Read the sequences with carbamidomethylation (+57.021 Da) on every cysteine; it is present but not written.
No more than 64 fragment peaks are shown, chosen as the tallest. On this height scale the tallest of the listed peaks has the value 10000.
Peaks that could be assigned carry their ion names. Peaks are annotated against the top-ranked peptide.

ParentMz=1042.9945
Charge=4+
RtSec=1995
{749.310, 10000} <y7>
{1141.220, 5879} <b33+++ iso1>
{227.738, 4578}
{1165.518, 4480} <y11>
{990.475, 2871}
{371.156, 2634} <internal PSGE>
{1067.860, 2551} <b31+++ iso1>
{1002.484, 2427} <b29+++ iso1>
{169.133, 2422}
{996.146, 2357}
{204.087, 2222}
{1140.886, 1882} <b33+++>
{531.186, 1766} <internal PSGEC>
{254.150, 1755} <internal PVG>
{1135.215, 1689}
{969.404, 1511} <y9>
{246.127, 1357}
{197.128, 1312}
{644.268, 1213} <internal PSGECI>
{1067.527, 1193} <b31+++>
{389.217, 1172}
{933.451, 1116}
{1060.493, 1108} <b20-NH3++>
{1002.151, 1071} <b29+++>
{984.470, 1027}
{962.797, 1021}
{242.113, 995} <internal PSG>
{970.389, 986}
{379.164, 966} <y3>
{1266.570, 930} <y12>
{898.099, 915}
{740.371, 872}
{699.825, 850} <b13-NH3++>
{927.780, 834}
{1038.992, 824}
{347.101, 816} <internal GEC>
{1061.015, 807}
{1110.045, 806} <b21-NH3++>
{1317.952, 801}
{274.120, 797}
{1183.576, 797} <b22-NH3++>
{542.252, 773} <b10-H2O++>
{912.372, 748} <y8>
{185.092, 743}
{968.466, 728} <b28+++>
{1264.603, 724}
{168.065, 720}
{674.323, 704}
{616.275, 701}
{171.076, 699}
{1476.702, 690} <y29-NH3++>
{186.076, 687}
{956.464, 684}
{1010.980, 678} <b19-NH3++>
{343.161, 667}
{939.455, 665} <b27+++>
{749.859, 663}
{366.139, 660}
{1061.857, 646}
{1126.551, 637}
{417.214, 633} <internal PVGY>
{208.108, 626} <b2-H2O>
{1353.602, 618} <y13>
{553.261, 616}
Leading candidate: QPSIASQHHDVTNVSTPTHVVFSSSTASTPVGYPSGECIS
Estimated confidence: 0.60
Runners-up: n/a
Observed mass: 4167.949 Da

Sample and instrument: Proteolytic enzyme: trypsin. Precursor fragmentation: HCD.